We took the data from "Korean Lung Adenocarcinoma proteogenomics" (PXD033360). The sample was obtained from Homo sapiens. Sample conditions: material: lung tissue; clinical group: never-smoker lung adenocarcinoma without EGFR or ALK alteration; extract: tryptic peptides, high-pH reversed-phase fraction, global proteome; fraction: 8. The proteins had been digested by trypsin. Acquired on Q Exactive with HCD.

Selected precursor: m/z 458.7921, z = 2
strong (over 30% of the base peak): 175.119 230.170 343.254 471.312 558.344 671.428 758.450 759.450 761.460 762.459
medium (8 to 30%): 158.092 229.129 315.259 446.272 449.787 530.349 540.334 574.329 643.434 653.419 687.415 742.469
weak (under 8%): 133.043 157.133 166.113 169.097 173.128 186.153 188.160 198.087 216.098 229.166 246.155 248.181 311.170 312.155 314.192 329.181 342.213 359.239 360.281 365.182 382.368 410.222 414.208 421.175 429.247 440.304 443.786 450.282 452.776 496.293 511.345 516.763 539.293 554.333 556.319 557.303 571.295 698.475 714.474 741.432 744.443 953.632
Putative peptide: (tmt)-LGGTLAR, medium
Precursor neutral mass: 915.570 Da
What each peak is: 158.092 [y1-NH3] | 175.119 [y1] | 198.087 [int(GGT-H2O)] | 216.098 [int(GGT)] | 229.129 [y2-NH3] | 230.170 [cleaved tag] | 246.155 [y2] | 315.259 [a1] | 329.181 [int(GGTL)] | 342.213 [y3-NH3] | 343.254 [b1] | 359.239 [y3] | 449.787 [p-H2O(2+)] | 450.282 [p-NH3(2+)] | 530.349 [a4] | 540.334 [b4-H2O] | 556.319 [y6-H2O] | 557.303 [y6-NH3] | 558.344 [b4] | 574.329 [y6] | 643.434 [a5] | 653.419 [b5-H2O] | 671.428 [b5] | 714.474 [a6] | 742.469 [b6]